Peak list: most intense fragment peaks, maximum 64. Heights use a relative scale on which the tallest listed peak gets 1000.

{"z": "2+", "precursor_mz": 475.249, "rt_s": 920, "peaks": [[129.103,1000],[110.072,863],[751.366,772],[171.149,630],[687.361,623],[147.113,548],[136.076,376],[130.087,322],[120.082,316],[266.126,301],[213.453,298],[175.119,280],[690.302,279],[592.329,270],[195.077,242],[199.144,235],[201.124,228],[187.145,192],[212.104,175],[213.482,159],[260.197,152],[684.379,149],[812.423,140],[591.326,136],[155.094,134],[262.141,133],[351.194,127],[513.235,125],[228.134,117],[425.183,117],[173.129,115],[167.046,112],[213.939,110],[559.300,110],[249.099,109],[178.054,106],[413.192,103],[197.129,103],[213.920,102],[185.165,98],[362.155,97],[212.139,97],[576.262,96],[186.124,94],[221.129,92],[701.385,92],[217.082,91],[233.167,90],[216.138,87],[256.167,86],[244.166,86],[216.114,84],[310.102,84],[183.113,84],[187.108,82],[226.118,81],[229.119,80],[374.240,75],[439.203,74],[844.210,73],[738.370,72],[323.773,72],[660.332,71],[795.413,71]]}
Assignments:
H immonium: 110.07
F immonium: 120.08
y1-H2O+: 129.10
y1-NH3+: 130.09
Y immonium: 136.08
y1+: 147.11
b2-NH3+: 249.10
y2+: 260.20
b2+: 266.13
y3+: 374.24
b3+: 413.19
internal-FYN: 425.18
b4+: 576.26
y5+: 684.38
b5+: 690.30
y6-NH3+: 795.41
y6+: 812.42
Possible identities:
1) HQFYNIK - 0.99
Formula: C45H64N12O11
Monoisotopic mass: 948.4818 Da
Matched intensity: 40%
Backbone bonds with an ion: 6 of 6
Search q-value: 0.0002
Protein's organism: Danio rerio
Stretches of unproven order: none

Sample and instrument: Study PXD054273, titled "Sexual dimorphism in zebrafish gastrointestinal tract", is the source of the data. The sample analysed here came from Danio rerio. Conditions of this sample: material: gastrointestinal tract. Digested with trypsin. Which instrument and fragmentation? Q Exactive HF and HCD.